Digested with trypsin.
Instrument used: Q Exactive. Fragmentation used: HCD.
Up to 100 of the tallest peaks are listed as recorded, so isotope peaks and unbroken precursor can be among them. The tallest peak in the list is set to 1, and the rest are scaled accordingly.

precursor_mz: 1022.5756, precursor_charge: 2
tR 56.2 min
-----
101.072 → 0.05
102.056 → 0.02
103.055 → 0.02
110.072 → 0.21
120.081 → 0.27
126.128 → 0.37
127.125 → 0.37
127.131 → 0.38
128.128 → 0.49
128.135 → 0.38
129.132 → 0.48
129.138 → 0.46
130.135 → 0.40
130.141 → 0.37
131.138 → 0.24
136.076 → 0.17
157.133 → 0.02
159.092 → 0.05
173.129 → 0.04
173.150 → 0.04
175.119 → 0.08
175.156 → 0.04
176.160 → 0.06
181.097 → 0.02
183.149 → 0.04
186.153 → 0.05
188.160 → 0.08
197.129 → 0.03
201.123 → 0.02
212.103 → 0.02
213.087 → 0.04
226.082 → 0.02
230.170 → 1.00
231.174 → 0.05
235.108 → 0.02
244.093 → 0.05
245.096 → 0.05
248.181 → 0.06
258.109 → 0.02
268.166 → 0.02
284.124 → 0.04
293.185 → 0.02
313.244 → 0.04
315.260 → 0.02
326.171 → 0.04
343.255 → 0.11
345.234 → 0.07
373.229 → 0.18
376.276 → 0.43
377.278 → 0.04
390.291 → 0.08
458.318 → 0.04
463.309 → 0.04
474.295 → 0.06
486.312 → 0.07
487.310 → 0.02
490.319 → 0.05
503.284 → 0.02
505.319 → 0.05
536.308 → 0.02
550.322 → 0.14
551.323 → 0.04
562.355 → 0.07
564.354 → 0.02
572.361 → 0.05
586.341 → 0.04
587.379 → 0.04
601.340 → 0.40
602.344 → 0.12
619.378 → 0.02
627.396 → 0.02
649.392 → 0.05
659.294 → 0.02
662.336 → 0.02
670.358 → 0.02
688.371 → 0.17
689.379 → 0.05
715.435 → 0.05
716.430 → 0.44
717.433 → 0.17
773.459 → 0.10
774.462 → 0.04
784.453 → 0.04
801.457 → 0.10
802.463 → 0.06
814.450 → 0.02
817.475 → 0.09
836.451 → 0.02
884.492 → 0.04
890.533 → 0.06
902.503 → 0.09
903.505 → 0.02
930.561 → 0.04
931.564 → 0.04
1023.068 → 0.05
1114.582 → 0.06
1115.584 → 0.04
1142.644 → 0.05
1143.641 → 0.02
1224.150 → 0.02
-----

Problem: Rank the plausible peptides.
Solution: {"(tmt)-E(me)LDSITPDITPGWK(tmt)": 0.90}

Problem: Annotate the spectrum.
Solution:
376.28 → y1
562.36 → y2
619.38 → y3
716.43 → y4
817.48 → y5
930.56 → y6
1142.64 → y8
373.23 → b1
486.31 → b2
601.34 → b3
688.37 → b4
801.46 → b5
902.50 → b6
1114.58 → b8
670.36 → b4-H2O
884.49 → b6-H2O
345.23 → a1
458.32 → a2
773.46 → a5
326.17 → int(PDI)
159.09 → immonium W
230.17 → whole tag
126.13 → tag reporter
127.13 → tag reporter
127.13 → tag reporter
128.13 → tag reporter
128.14 → tag reporter
129.13 → tag reporter
129.14 → tag reporter
130.14 → tag reporter
130.14 → tag reporter
131.14 → tag reporter
231.17 → whole tag M+1
377.28 → y1 M+1
602.34 → b3 M+1
689.38 → b4 M+1
717.43 → y4 M+1
774.46 → a5 M+1
802.46 → b5 M+1
903.51 → b6 M+1
931.56 → y6 M+1
1115.58 → b8 M+1
1143.64 → y8 M+1

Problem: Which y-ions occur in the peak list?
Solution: y1, y2, y3, y4, y5, y6 and y8.

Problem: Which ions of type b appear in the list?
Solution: b1, b2, b3, b4, b5, b6 and b8.

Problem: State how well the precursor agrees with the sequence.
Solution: The calculated value is m/z 1022.5720, and the resulting error is +3.5 ppm.